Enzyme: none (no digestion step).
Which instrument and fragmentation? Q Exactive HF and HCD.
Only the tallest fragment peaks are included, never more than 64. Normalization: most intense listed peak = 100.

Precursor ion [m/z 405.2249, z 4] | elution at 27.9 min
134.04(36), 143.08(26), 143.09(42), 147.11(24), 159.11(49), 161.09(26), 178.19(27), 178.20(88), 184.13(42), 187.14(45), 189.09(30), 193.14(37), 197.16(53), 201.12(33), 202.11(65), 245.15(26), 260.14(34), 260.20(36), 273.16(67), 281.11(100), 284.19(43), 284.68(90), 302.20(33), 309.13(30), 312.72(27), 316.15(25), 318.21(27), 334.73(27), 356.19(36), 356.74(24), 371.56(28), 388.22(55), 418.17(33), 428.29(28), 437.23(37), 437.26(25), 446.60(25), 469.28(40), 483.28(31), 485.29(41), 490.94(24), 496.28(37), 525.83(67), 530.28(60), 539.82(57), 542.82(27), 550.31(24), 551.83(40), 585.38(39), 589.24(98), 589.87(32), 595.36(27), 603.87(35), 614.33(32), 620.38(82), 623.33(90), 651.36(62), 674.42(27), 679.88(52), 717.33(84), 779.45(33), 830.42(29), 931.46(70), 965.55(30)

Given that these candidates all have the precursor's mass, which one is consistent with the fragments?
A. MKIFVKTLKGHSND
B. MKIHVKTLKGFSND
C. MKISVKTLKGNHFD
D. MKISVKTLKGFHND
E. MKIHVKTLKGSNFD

Final answer: C, MKISVKTLKGNHFD.

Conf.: 99%
Peak assignments:
y1	134.04
b2	260.14
y2	281.11
GNH internal	309.13
y3	418.17
KISV internal	428.29
KGNH internal	437.23
b12³⁺	446.60
y13³⁺	496.28
y9²⁺	530.28
y5	589.24
y11-H2O²⁺	614.33
y11²⁺	623.33
y12²⁺	679.88
y6	717.33
y7	830.42
y8	931.46